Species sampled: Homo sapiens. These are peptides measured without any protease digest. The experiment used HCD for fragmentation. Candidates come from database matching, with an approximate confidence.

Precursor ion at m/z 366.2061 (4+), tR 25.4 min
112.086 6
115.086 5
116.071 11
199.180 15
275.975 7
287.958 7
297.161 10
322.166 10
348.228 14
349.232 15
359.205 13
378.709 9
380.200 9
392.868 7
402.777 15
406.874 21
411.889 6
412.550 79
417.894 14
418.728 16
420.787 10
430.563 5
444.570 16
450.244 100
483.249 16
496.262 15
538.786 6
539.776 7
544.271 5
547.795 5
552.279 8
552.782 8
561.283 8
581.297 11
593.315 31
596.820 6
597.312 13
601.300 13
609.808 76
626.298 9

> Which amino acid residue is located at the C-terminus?
Proline, symbol P.

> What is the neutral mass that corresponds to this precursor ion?
1460.795 Da, obtained as 4 × (m/z − 1.00728).

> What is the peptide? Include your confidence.
IIGGRESRPHSRP, probability 99%

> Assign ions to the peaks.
{"y1 +P": 116.071, "y3 +SR": 359.205, "y4 +H": 496.262, "y5 +P": 593.315, "y5++": 297.161, "y7++ +SR": 418.728, "y8++ +E": 483.249, "y11+++ +GGR": 412.550, "y12+++ +I": 450.244, "y9-NH3++": 552.782, "y10-NH3++": 581.297, "y11-NH3++": 609.808, "a2": 199.180, "Imm-R-NH3": 112.086}

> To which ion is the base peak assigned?
The peak at m/z 450.244 is y12+++: the last 12 residues (IGGRESRPHSRP), charge 3+.